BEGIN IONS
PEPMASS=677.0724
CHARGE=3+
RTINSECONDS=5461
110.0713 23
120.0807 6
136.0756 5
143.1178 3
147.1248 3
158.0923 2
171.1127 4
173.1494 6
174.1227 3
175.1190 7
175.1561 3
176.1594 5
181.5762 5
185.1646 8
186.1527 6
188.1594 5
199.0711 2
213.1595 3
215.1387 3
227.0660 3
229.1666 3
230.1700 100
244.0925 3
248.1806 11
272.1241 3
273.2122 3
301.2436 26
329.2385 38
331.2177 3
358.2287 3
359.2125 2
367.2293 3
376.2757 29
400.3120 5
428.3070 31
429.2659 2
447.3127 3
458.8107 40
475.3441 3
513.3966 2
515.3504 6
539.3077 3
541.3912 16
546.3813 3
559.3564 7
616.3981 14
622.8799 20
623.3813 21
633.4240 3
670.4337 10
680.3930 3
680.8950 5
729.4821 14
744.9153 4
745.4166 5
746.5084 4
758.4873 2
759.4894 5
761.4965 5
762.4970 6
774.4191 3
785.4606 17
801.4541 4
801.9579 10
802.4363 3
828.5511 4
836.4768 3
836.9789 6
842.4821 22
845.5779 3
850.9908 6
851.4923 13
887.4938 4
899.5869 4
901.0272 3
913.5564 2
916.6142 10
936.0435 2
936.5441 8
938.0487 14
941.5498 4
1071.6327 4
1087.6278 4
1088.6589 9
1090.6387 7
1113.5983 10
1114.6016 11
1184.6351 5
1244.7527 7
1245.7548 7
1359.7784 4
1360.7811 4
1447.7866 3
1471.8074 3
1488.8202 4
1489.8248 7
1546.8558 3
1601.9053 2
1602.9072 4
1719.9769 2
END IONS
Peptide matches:
  (tmt)-VVIEDGVGDAVLTRK(tmt) 99%
PTMs: a TMT 6/10/11-plex tag on the N-terminus and a TMT 6/10/11-plex tag on K15 | Calculated monoisotopic mass: 2028.1985 Da | Matched intensity: 72% | Backbone bonds with an ion: 12 of 14 | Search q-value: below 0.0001 | From protein: Complement C3 (C3, P01027) | Position in protein: 292-306 | Organism: Mus musculus | Measured neutral mass: 2028.195 Da | Residues the ladder does not order: G8-D9, T13-R14
Fragment assignments: 376.28 (y1), 633.42 (y3), 746.51 (y4), 845.58 (y5), 916.61 (y6), 458.81 (y6^2), 1088.66 (y8), 1244.75 (y10), 622.88 (y10^2), 1359.78 (y11), 680.39 (y11^2), 1488.82 (y12), 744.92 (y12^2), 1601.91 (y13), 801.45 (y13^2), 850.99 (y14^2), 329.24 (b1), 428.31 (b2), 541.39 (b3), 670.43 (b4), 785.46 (b5), 842.48 (b6), 941.55 (b7), 1113.60 (b9), 1184.64 (b10), 515.35 (y2-NH3), 616.40 (y3-NH3), 729.48 (y4-NH3), 828.55 (y5-NH3), 899.59 (y6-NH3), 1071.63 (y8-NH3), 1471.81 (y12-NH3), 301.24 (a1), 400.31 (a2), 513.40 (a3), 913.56 (a7), 143.12 (int. AV-CO), 171.11 (int. AV), 185.16 (int. VI-CO), 213.16 (int. VI), 215.14 (int. LT), 244.09 (int. GDA), 272.12 (int. DGV), 230.17 (intact tag), 623.38 (y10^2 13C), 745.42 (y12^2 13C), 851.49 (y14^2 13C), 1114.60 (b9 13C), 1245.75 (y10 13C), 1360.78 (y11 13C), 1489.82 (y12 13C), 1602.91 (y13 13C)

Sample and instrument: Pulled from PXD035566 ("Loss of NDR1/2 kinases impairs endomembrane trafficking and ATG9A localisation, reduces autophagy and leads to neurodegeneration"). The sample derives from Mus musculus. Recorded for this sample: strain: C57BL/6J background; material: hippocampus; time: postnatal day 20; extract: total proteome (phospho-enrichment flow-through), high-pH reversed-phase fraction; tmt mix: 5 control and 5 Ndr1/2 double knockout hippocampi; fraction: high-pH fraction 4. Protease used: trypsin. Acquisition details: instrument Orbitrap Eclipse, fragmentation HCD.